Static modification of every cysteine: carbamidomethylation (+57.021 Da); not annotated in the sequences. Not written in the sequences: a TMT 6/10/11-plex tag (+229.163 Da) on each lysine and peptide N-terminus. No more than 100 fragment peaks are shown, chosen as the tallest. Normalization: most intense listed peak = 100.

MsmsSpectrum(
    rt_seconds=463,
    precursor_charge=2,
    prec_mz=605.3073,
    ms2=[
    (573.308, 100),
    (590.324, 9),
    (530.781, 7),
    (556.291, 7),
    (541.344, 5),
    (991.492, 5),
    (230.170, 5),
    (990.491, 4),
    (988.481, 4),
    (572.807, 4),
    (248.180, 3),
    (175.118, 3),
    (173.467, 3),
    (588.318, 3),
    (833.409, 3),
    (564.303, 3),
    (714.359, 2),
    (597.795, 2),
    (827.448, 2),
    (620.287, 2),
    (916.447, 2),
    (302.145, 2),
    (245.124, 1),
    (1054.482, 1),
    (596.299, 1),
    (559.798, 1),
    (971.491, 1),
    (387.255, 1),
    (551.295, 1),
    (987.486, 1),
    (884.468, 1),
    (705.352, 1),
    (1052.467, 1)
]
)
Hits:
1. M[Oxidation]QDGTIGSR	0.99
Modified residues: oxidation on M1
Calculated mass: 1208.6022 Da
Intensity explained: 73%
Cleavages seen: 4 of 8
Protein: Autophagy-related protein 29 (CTHT_0012420, G0S157)
Location: 510-518
Order not fixed by the main ion series: G4-S8
Explained peaks:
y1: 175.118
intact tag: 230.170
y2-NH3: 245.124
y3-NH3: 302.145
b3-CH4SO: 556.291
prec-CH4SO^2: 573.308
y6: 590.324
prec-H2O^2: 596.299
b3: 620.287
y7: 705.352
b5-CH4SO: 714.359
b6-CH4SO: 827.448
y8: 833.409
b7-CH4SO: 884.468
b8-CH4SO: 971.491

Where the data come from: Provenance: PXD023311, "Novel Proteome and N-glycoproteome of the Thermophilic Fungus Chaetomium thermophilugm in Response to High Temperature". Organism of origin: Thermochaetoides thermophila. The sample: strain: CGMCC 3.17990; material: mycelium; medium: CCM medium; time: 3 days growth; temperature: 30, 50 and 55 °C mixed in one TMT set; fraction: 8. Digestion of the proteins employed trypsin. Instrument used: Q Exactive Plus. Fragmentation used: HCD.